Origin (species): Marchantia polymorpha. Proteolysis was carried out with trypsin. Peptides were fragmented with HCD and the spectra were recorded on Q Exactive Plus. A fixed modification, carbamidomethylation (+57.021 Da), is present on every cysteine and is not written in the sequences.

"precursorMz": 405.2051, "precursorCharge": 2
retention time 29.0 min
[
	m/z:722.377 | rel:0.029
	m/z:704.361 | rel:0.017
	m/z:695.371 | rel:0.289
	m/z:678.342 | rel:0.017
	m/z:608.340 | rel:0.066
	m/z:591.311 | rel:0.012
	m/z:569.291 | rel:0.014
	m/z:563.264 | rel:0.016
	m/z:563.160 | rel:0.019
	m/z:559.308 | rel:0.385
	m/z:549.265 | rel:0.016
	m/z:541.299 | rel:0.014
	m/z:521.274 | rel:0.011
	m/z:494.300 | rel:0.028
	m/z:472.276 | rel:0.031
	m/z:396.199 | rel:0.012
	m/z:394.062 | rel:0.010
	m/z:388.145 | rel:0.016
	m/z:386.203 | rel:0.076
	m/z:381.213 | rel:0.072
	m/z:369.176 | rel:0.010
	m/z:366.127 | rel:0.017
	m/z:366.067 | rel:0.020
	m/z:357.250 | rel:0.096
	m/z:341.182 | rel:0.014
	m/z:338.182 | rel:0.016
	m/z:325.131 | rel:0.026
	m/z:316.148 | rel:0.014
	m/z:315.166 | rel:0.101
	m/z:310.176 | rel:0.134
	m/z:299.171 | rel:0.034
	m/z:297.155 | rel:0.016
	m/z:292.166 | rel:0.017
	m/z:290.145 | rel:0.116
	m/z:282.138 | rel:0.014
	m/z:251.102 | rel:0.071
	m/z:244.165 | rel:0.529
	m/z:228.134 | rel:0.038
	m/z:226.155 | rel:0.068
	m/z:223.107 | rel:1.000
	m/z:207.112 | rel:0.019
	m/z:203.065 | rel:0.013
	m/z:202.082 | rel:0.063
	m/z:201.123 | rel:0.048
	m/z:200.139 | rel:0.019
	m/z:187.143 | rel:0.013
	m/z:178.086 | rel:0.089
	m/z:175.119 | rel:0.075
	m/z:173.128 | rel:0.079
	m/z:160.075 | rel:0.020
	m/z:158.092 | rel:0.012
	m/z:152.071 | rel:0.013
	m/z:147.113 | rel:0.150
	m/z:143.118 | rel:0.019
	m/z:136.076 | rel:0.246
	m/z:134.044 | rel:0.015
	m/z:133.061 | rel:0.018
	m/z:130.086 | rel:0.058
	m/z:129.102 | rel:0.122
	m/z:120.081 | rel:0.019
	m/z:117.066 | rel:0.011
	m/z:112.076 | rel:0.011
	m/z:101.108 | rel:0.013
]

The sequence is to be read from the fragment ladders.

For precursor m/z 405.2051 and charge 2+: neutral mass 808.396 Da.

y series read C-terminus first; origin at water plus a proton (19.018):
y1 147.113: +128.095 = K
y2 244.165: +97.052 = P
y3 357.250: +113.085 = L/I
y4 472.276: +115.026 = D
y5 559.308: +87.032 = S
y6 722.377: +163.069 = Y
What remains between the final y ion and the whole peptide (MH+)? 87.03 = S

SYSDLPK is the matched peptide, and its calculated mass is 808.397 Da. Caveat: nothing in these steps tells L from I.

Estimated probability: 0.99
Peak assignments:
* 147.113 = y1+
* 244.165 = y2+
* 357.250 = y3+
* 472.276 = y4+
* 559.308 = y5+
* 722.377 = y6+
* 251.102 = b2+
* 129.102 = y1-H2O+
* 130.086 = y1-NH3+
* 226.155 = y2-H2O+
* 541.299 = y5-H2O+
* 704.361 = y6-H2O+
* 223.107 = a2+
* 396.199 = parent-H2O++
* 203.065 = internal SD
* 316.148 = internal SDL
* 366.127 = internal YSD
* 101.108 = imm. K
* 136.076 = imm. Y
Probable co-eluting peptide: ISNLAYK, 2+, precursor 404.73. Ions: b2+ 201.123, y2+ 310.176, b3+ 315.166, y3+ 381.213, y4+ 494.300, y5+ 608.340, y6+ 695.371